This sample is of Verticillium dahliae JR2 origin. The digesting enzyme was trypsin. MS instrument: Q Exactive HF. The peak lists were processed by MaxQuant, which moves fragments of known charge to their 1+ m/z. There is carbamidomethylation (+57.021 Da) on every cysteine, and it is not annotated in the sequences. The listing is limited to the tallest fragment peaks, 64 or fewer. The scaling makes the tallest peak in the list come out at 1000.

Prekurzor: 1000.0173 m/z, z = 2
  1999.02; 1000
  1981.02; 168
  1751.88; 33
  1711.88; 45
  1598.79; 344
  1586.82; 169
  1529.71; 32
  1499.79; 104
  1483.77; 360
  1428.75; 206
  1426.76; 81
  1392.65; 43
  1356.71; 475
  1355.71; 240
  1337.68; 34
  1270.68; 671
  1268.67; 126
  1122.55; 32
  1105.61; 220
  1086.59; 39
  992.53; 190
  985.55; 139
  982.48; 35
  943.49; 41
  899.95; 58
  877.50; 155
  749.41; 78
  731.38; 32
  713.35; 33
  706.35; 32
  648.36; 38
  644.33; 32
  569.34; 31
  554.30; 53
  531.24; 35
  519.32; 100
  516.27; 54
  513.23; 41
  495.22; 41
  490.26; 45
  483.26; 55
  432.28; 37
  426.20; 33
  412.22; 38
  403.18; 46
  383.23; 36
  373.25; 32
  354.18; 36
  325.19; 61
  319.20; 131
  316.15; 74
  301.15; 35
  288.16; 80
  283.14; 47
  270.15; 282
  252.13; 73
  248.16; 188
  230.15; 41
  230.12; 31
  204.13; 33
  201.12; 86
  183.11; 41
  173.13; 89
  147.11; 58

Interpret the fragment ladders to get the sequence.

From precursor m/z 1000.0173 and charge 2+, the neutral mass comes to 1998.020 Da.

y series, read from the C-terminus, starting from water plus a proton (19.018):
y1 147.11: +128.09 = K
y2 248.16: +101.05 = T
y3 319.20: +71.04 = A
y4 432.28: +113.08 = L/I
y5 519.32: +87.04 = S
y6 648.36: +129.04 = E
y7 749.41: +101.05 = T
y8 877.50: +128.09 = K
y9 992.53: +115.03 = D
y10 1105.61: +113.08 = L/I
y11 1268.67: +163.06 = Y
y12 1355.71: +87.04 = S
y13 1426.76: +71.05 = A
y14 1483.77: +57.01 = G
y15 1598.79: +115.02 = D
y16 1711.88: +113.09 = L/I
From the last y ion to the intact peptide (MH+): 287.15 = a gap (could be M + R, in either order)

Start at 1.007 (a proton) and follow the b series from the N-terminus:
b2 201.12: +200.11 = a gap (could be L/I + S, or T + V, in either order)
b3 288.16: +87.04 = S
b5 516.27: +228.11 = a gap (could be D + L/I, or E + V, or M + P, in either order)
b? 644.33: +128.06 = a gap (could be Q, or A + G, in either order)
b? 1122.55: +478.22 = a gap that this step does not resolve
b? 1751.88: +629.33 = a gap that this step does not resolve
From the final b ion to the whole peptide (MH+ minus water): 229.14 = a gap (could be K + T, in either order)

Together the steps give [gap 200.11]SLDGASYLDKTESLATK, with each open stretch written as its mass. L = Leu or Ile.

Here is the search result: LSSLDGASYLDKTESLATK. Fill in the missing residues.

200.11 = LS (calculated 200.116)
Its calculated mass is 1998.016 Da, and the precursor gives 1998.020.

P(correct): 99%
Peaks accounted for: 147.11 y1, 173.13 a2, 183.11 b2-H2O, 201.12 b2, 230.15 y2-H2O, 248.16 y2, 270.15 b3-H2O, 288.16 b3, 316.15 internal SLD, 319.20 y3, 383.23 b4-H2O, 403.18 internal SSLD, 432.28 y4, 516.27 b5, 519.32 y5, 644.33 b7, 648.36 y6, 713.35 b8-H2O, 749.41 y7, 877.50 y8, 899.95 y17++, 943.49 y18++, 992.53 y9, 1105.61 y10, 1122.55 b11, 1268.67 y11, 1337.68 y12-H2O, 1355.71 y12, 1426.76 y13, 1483.77 y14, 1598.79 y15, 1711.88 y16, 1751.88 b17, 1999.02 prec